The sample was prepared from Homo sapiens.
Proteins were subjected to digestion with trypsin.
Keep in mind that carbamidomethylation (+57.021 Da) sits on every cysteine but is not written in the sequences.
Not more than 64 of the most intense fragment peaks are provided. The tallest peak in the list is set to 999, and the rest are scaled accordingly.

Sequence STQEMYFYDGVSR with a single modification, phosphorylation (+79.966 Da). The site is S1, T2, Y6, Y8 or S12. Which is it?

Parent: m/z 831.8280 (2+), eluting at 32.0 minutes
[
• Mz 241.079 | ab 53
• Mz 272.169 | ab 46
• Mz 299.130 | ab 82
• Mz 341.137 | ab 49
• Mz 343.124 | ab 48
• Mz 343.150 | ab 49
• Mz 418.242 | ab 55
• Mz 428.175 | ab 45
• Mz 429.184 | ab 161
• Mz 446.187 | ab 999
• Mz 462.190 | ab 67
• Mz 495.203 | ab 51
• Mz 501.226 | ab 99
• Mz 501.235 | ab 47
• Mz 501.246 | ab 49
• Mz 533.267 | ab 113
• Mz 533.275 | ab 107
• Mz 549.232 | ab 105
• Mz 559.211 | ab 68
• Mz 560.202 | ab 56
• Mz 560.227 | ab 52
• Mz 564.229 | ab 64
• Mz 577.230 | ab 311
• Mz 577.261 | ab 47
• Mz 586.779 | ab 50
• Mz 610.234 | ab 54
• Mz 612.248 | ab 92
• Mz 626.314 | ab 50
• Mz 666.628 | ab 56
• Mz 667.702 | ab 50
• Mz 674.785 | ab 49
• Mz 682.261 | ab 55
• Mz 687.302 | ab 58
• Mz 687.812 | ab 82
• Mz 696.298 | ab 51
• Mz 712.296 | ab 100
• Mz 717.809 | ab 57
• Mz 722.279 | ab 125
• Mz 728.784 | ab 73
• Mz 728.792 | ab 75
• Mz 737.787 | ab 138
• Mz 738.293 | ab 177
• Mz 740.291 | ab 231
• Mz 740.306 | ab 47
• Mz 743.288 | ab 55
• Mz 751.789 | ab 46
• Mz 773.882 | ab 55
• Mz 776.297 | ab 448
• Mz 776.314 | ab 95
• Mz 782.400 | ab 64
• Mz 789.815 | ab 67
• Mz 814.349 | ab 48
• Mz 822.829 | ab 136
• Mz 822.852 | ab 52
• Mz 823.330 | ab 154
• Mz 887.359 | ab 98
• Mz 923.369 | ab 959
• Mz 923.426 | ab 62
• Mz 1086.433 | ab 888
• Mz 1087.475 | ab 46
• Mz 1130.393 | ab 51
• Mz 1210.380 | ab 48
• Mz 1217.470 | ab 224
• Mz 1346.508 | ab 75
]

The modification is located at Y8, i.e. STQEMYFY[Phospho]DGVSR. Y8 fits b_6 at 740.291, y_6 at 776.297 and y_7 at 923.369; the alternative, Y6, fails to. Localization to Y8 is in line with y_4 at 418.242, y_5 at 533.267 and b_8 at 1130.393; localization to S12 is not. A fit to b_4 at 446.187, y_7 at 923.369 and y_8 at 1086.433 is obtained with Y8 and not with T2.

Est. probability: 0.99
Ions assigned: y_4 (418.24) | y_5 (533.27) | y_6 (776.30) | y_7 (923.37) | y_7++ (462.19) | y_8 (1086.43) | y_9 (1217.47) | y_10 (1346.51) | y_11++ (737.79) | b_4 (446.19) | b_5 (577.23) | b_6 (740.29) | b_7 (887.36) | b_8 (1130.39) | y_11-H2O++ (728.78) | b_3-H2O (299.13) | b_4-H2O (428.18) | b_5-H2O (559.21) | b_5-NH3 (560.20) | b_6-H2O (722.28) | a_5 (549.23) | a_6 (712.30) | precursor-H2O++ (822.83) | precursor-NH3++ (823.33) | y_11++ 13C (738.29)